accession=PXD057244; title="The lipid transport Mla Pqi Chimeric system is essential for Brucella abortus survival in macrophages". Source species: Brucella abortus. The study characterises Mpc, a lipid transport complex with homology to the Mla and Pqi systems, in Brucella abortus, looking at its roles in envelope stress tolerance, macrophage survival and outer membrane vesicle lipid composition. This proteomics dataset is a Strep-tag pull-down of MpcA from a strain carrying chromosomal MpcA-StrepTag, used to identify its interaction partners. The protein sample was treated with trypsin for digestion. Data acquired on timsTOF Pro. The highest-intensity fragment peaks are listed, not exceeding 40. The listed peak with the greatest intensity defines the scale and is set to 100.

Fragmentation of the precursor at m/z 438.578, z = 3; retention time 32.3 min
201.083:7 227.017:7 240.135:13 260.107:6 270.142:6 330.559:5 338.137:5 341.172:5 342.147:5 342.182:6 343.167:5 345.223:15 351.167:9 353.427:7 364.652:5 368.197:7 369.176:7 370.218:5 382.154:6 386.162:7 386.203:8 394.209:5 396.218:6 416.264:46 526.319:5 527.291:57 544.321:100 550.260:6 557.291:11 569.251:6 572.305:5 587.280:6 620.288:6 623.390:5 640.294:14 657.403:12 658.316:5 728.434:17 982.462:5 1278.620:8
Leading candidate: ANVTAEAIQAAVR (98%)
PTMs: none | Molecular formula: C55H96N18O19 | Theoretical neutral mass: 1312.7099 Da | Explained intensity: 61% | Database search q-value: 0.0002 | Protein match: Alkyl hydroperoxide reductase AhpD (ahpD, Q578J2) | Residues: 145-157 | Observed mass: 1312.712 Da | Order not fixed by the main ion series: A1-T4, A5-E6, A11-R13
Matched peaks:
m/z 345.22: y3
m/z 368.20: b4-H2O
m/z 369.18: b4-NH3
m/z 386.20: b4
m/z 416.26: y4
m/z 527.29: y5-NH3
m/z 544.32: y5
m/z 569.25: b6-NH3
m/z 640.29: b7-NH3
m/z 657.40: y6
m/z 728.43: y7